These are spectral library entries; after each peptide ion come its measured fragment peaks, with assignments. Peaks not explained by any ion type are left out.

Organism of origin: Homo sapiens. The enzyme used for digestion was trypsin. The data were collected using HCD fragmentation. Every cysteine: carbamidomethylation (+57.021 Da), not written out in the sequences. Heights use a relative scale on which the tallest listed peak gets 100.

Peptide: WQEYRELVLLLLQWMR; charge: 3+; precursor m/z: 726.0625
159.092 49 imm(W)
175.119 20 y1
199.181 19 LL-CO internal
227.175 16 LL internal
242.150 7 LQ internal
289.132 5 y2-NH3
298.118 10 b2-NH3
306.159 12 y2
315.146 11 b2
446.703 6 b6++
475.211 4 y3-NH3
492.239 31 y3
494.732 5 b7-NH3++
503.243 21 b7++
544.267 6 b8-NH3++
552.778 24 b8++
602.287 5 y4-H2O
603.270 10 y4-NH3
609.316 19 b9++
620.298 62 y4
665.862 5 b10++
716.361 5 y5-NH3
733.381 100 y5
846.466 95 y6
866.998 10 y13++
892.399 6 b6
922.514 3 y14-H2O++
931.524 26 y14++
959.551 56 y7
987.041 21 y15-NH3++
995.550 15 y15++
1005.481 27 b7
1072.632 28 y8
1076.557 9 a8
1087.530 3 b8-NH3
1104.547 50 b8
1171.712 3 y9
1189.636 6 a9
1200.609 3 b9-NH3
1217.630 39 b9
1302.721 6 a10
1330.717 27 b10
1443.811 9 b11
Confidence: 99%